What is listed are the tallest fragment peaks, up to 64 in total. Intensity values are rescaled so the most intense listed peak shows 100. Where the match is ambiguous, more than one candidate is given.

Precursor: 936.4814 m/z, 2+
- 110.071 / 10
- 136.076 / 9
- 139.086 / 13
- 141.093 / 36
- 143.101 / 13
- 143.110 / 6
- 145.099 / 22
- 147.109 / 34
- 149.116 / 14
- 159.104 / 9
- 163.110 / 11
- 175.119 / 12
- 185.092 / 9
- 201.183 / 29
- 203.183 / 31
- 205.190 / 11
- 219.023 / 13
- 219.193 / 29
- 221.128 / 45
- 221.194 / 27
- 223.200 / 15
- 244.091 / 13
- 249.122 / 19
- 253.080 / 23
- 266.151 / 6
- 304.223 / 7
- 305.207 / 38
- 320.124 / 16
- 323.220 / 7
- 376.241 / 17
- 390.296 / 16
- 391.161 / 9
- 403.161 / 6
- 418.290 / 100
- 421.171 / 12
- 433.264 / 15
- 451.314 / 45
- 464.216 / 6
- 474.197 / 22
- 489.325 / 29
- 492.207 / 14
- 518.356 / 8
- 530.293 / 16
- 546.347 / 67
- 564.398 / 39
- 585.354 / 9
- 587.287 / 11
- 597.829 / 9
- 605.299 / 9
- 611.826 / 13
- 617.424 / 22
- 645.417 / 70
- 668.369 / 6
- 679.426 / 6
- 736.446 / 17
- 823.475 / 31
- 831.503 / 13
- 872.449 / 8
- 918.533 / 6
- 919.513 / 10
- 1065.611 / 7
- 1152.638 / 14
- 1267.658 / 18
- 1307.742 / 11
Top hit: TFGDAIDSELSGDLK[iTRAQ8plex] (prob. 99%)
Chemical formula: C74[13C]7H130N19[15N]O30
Precursor error: +0.8 ppm
Explained intensity: 29%
Backbone bonds with an ion: 11 of 14
Taxon: Penaeus vannamei
Residues whose order the peaks leave open: T1-F2, G3-D4, E9-L10
Labelled peaks:
221.13,a2
244.09,internal GDA
249.12,b2
320.12,internal FGD
391.16,internal FGDA
403.16,b4-18
421.17,b4
451.31,y1
474.20,b5-18
492.21,b5
564.40,y2
587.29,b6-18
605.30,b6
679.43,y3
736.45,y4
823.48,y5
1065.61,y7
1152.64,y8
1267.66,y9

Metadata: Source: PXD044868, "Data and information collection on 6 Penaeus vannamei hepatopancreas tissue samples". Source species: Penaeus vannamei. Experimental condition: material: hepatopancreas; treatment: white spot syndrome virus infection; time: 12 h post infection. Digestion enzyme: trypsin. Spectrometer: Q Exactive HF.